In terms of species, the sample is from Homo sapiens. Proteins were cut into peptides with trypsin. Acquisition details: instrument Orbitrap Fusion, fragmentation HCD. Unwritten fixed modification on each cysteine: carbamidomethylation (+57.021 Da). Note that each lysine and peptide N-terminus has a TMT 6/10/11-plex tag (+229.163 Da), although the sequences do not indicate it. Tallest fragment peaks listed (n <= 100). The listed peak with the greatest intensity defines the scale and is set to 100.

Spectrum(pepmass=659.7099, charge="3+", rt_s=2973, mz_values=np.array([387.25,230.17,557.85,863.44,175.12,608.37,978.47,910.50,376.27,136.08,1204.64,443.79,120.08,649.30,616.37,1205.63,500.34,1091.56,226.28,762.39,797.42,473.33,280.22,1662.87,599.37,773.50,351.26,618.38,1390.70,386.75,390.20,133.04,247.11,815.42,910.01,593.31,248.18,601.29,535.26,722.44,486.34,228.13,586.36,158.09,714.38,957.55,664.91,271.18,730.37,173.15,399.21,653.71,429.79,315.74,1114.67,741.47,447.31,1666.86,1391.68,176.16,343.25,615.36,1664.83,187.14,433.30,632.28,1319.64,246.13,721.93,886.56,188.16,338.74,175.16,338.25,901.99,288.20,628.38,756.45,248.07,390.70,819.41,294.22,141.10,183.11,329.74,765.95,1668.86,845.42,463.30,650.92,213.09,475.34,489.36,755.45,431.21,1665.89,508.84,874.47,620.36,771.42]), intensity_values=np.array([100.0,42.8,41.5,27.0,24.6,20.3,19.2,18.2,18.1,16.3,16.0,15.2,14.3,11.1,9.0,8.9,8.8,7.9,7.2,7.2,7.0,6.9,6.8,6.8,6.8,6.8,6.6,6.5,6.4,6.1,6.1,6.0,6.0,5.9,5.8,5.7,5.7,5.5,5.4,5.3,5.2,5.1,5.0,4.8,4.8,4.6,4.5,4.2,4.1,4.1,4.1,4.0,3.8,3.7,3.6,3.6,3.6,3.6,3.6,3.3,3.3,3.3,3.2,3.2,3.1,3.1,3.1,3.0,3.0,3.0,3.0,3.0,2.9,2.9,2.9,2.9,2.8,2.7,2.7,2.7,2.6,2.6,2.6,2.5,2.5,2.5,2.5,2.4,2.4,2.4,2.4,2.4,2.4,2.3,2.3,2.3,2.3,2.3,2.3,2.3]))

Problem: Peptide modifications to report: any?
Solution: No, there is none to report.

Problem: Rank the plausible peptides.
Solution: KADLLDTINSCIR (99%)

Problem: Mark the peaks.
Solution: 133.04 (imm(C(cam))), 158.09 (y1-NH3), 175.12 (y1), 228.13 (internal IN), 230.17 (cleaved tag), 248.07 (internal SC), 271.18 (y2-NH3), 288.20 (y2), 294.22 (b1++), 329.74 (b2++), 387.25 (b3++), 431.21 (y3-NH3), 443.79 (b4++), 500.34 (b5++), 535.26 (y4), 557.85 (b6++), 599.37 (b7-H2O++), 608.37 (b7++), 632.28 (y5-NH3), 649.30 (y5), 653.71 (p-H2O+++), 664.91 (b8++), 721.93 (b9++), 756.45 (b10-H2O++), 762.39 (y6), 773.50 (b3), 845.42 (y7-H2O), 863.44 (y7), 978.47 (y8), 1091.56 (y9), 1114.67 (b6), 1204.64 (y10), 1319.64 (y11), 1390.70 (y12)

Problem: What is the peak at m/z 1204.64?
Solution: m/z 1204.64: y10, the last 10 residues (LLDTINSCIR), charge 1+.

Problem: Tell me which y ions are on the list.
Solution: y1, y2, y4, y5, y6, y7, y8, y9, y10, y11 and y12.

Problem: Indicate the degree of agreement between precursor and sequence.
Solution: The deviation from the calculated m/z of 659.7116 is -2.6 ppm.